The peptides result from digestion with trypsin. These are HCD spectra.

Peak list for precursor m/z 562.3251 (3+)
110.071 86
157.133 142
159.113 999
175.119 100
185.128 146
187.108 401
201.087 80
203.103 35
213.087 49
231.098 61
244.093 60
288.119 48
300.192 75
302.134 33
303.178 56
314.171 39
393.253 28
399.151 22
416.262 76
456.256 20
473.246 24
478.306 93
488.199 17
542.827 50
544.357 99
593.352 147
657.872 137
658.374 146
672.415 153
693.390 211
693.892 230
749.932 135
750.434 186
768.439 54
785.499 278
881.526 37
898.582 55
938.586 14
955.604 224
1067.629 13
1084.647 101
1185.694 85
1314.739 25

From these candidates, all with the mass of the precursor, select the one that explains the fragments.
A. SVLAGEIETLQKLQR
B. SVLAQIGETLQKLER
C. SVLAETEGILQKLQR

(C)

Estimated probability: 99%
Peak annotations: int LA-CO = 157.13, a2 = 159.11, y1 = 175.12, int LA = 185.13, b2 = 187.11, int AE = 201.09, int ET-CO = 203.10, int ET-H2O = 213.09, int ET = 231.10, int TEG = 288.12, b3 = 300.19, int AET = 302.13, y2 = 303.18, int LAE = 314.17, y6++ = 393.25, y3 = 416.26, y8++ = 478.31, y9++ = 542.83, y4 = 544.36, y10++ = 593.35, y11++ = 657.87, y11++ iso1 = 658.37, y5 = 672.42, y12++ = 693.39, y12++ iso1 = 693.89, y13++ = 749.93, y13++ iso1 = 750.43, y6 = 785.50, y7 = 898.58, y8-NH3 = 938.59, y8 = 955.60, y9-NH3 = 1067.63, y9 = 1084.65, y10 = 1185.69, y11 = 1314.74